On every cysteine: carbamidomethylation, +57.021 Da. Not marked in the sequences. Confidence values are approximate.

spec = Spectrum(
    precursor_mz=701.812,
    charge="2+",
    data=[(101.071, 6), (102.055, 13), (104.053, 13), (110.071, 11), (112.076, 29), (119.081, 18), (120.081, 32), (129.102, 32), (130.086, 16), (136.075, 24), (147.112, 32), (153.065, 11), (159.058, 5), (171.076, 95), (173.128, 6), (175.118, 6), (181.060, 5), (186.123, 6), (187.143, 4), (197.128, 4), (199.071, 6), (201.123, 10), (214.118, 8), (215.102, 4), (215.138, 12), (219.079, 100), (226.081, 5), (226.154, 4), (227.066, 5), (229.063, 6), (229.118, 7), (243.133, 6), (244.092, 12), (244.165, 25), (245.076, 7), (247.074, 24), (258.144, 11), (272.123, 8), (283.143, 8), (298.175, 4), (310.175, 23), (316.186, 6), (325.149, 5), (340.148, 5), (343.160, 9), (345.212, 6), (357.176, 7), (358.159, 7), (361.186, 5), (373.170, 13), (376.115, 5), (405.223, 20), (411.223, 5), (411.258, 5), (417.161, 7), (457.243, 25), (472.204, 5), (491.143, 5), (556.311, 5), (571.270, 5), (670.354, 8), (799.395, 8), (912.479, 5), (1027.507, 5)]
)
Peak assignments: 147.112 is y1 | 310.175 is y2 | 457.243 is y3 | 556.311 is y4 | 670.354 is y5 | 799.395 is y6 | 912.479 is y7 | 1027.507 is y8 | 247.074 is b2 | 376.115 is b3 | 491.143 is b4 | 129.102 is y1-18 | 130.086 is y1-17 | 229.063 is b2-18 | 219.079 is a2 | 186.123 is int. NV-28 | 201.123 is int. DL-28 | 214.118 is int. NV | 215.138 is int. LE-28 | 226.081 is int. EN-18 | 227.066 is int. ED-18 | 229.118 is int. DL | 243.133 is int. LE | 244.092 is int. EN | 245.076 is int. ED | 325.149 is int. ENV-18 | 340.148 is int. EDL-18 | 343.160 is int. ENV | 357.176 is int. LEN | 358.159 is int. EDL | 361.186 is int. NVF | 472.204 is int. DLEN | 102.055 is Imm-E | 104.053 is Imm-M | 120.081 is Imm-F | 136.075 is Imm-Y
Interpretation: DMEDLENVFYK
Match confidence: 99%
Calculated monoisotopic mass: 1401.6122 Da
Precursor neutral mass: 1401.609 Da

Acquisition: Source species: Rattus norvegicus. The study defines the protein composition of scent marks deposited by female rats and compares it with voided urine and clitoral gland extracts to identify the tissue origin of scent proteins. Samples come from Brown Norway and Wistar Han laboratory females and from wild-caught females, and were analysed by label-free quantitative proteomics. Proteins were proteolysed with trypsin.